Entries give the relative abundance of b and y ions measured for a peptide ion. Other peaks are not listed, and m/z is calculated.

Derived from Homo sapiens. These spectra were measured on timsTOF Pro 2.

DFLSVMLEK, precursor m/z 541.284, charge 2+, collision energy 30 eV
263.103 199 b2+, 376.187 55 b3+
389.239 124 y3+, 520.280 328 y4+
619.348 189 y5+, 706.380 418 y6+
819.464 999 y7+

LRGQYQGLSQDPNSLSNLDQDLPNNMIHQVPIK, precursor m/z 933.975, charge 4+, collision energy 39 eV
357.250 274 y3+, 361.221 506 y6++
402.212 547 b7++, 455.272 630 b4+
456.318 712 y4+, 502.270 588 b9++
566.299 684 b10++, 584.377 315 y5+
618.336 315 b5+, 623.812 479 b11++
645.853 465 y11++, 721.436 137 y6+
729.360 821 b13++, 746.394 342 b6+
772.876 164 b14++, 803.416 534 b7+
823.938 383 y14++, 829.418 465 b15++
834.520 397 y7+, 872.934 137 b16++
881.451 424 y15++, 916.500 999 b8+
929.956 370 b17++, 937.993 479 y16++
995.015 479 y17++, 1003.532 766 b9+
1038.531 917 y18++, 1095.073 315 y19++
1131.591 753 b10+, 1138.589 671 y20++
1165.554 547 b21++, 1193.646 150 y10+
1195.610 137 y21++, 1244.137 137 y22++
1246.617 452 b11+, 1290.699 972 y11+
1301.650 329 y23++, 1365.679 150 y24++
1409.195 479 y25++

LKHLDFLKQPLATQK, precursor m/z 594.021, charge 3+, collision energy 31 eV
376.219 464 y3+, 379.245 111 b3+
447.256 101 y4+, 492.329 111 b4+
498.305 262 b8++, 560.340 363 y5+
607.356 252 b5+, 657.393 394 y6+
754.425 999 b6+, 769.938 434 y13++
785.452 232 y7+, 867.509 101 b7+
913.547 101 y8+, 995.604 454 b8+
1401.810 373 y12+

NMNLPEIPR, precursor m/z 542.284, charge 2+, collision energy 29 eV
246.091 155 b2+, 272.172 317 y2+
360.134 526 b3+, 385.256 251 y3+
473.218 126 b4+, 514.298 329 y4+
611.351 999 y5+, 724.435 66 y6+
838.478 335 y7+

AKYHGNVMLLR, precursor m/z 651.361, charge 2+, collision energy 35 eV
288.203 422 y2+, 363.203 513 b3+
401.287 192 y3+, 500.262 513 b4+
532.328 806 y4+, 557.283 293 b5+
631.396 192 y5+, 671.326 522 b6+
745.439 330 y6+, 770.394 293 b7+
802.460 999 y7+, 939.519 889 y8+
1102.583 412 y9+